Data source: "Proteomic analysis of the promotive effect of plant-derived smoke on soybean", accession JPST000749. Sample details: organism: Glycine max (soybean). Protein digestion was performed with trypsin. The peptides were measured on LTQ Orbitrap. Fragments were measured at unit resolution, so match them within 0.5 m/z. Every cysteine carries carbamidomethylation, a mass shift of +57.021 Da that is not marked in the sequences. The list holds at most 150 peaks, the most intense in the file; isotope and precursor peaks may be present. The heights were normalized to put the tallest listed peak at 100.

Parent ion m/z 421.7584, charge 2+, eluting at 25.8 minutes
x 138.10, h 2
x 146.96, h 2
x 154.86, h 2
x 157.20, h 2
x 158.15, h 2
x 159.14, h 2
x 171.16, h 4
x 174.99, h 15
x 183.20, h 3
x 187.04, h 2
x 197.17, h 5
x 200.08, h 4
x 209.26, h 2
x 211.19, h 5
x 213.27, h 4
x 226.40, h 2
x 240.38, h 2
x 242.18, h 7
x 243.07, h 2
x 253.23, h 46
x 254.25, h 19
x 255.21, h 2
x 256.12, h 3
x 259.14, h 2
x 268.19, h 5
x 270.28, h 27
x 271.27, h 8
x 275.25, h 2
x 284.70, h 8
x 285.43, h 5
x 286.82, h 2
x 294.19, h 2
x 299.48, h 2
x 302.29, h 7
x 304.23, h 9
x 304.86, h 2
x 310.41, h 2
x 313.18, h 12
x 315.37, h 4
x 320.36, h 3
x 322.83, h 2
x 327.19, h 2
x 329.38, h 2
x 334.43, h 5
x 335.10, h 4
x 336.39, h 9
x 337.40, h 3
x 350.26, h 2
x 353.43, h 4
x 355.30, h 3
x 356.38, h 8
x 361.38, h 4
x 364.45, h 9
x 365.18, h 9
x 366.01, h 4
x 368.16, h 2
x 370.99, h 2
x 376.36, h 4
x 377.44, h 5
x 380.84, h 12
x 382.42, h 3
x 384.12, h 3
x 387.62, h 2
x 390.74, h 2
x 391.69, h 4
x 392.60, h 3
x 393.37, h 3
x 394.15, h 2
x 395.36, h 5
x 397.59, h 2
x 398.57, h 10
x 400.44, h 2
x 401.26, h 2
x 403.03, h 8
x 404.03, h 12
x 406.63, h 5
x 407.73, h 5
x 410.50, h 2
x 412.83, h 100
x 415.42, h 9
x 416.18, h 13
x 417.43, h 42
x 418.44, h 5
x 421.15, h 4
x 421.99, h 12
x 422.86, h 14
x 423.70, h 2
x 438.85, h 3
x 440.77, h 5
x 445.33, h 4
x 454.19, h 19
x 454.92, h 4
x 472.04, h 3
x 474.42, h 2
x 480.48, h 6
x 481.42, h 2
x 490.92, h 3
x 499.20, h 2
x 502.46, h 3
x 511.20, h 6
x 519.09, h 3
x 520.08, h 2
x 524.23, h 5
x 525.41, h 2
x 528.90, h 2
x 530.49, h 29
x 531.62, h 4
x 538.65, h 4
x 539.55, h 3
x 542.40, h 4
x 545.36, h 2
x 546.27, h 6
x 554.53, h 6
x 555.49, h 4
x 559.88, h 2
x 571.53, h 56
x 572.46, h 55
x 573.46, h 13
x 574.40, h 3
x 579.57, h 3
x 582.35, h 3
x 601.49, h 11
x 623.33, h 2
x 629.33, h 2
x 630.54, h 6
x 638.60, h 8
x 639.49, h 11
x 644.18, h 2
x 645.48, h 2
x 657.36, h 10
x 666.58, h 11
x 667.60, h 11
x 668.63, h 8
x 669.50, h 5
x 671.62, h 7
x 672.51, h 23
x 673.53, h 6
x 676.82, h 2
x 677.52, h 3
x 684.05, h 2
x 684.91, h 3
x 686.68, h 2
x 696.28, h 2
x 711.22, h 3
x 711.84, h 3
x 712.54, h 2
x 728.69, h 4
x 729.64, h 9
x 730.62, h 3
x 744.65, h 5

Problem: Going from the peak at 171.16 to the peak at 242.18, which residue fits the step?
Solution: A residue mass of 71.04, that of alanine (A), matches the observed gap of 71.02.

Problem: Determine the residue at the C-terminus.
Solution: Residue: arginine (R).

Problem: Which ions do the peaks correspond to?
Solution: y1 +R 174.99, y2 +E 304.23, y3 +I 417.43, y4 +L 530.49, y5 +A 601.49, y6 +A 672.51, y7 +G 729.64, b2 +LG 171.16, b3 +A 242.18, b4 +A 313.18, precursor-H2O²⁺ 412.83, y3+i 418.44, y4+i 531.62, y6+i 673.53, y7+i 730.62

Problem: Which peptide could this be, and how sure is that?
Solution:
1. LGAALIER (99%)

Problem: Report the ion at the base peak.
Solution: The peak at m/z 412.83 belongs to precursor-H2O²⁺, i.e. the whole peptide after loss of water.